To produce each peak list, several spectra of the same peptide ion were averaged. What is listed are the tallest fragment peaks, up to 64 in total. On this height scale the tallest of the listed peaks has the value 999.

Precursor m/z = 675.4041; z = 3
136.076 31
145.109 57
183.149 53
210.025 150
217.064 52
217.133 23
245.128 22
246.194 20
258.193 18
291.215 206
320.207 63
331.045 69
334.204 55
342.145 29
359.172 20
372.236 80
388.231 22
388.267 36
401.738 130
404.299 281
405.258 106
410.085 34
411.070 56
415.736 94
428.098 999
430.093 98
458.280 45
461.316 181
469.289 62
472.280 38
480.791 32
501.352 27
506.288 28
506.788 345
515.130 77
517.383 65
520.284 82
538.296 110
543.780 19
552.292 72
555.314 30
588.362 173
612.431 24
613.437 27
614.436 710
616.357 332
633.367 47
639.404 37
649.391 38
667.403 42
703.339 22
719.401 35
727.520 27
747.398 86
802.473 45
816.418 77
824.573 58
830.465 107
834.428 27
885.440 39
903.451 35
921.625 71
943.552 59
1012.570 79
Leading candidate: [iTRAQ4plex]-K[iTRAQ4plex]SYYLC[Carbamidomethyl]PPIPILK[iTRAQ4plex] (0.99)
Matched intensity: 37% | Backbone bonds with an ion: 10 of 12
Peak annotations:
614.436 → y4
404.299 → y2
291.215 → y1
461.316 → y7(2+)
830.465 → b4
415.736 → b4(2+)
552.292 → b6(2+)
921.625 → y7
517.383 → y3
943.552 → b5
824.573 → y6
145.109 → intact tag
334.204 → b3(2+)
802.473 → a4
667.403 → b3
649.391 → b3-H2O
472.280 → b5(2+)
639.404 → a3
136.076 → imm. Y
727.520 → y5
543.780 → b6-NH3(2+)

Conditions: This one is from Plasmodium falciparum. Peptide fragmentation: HCD.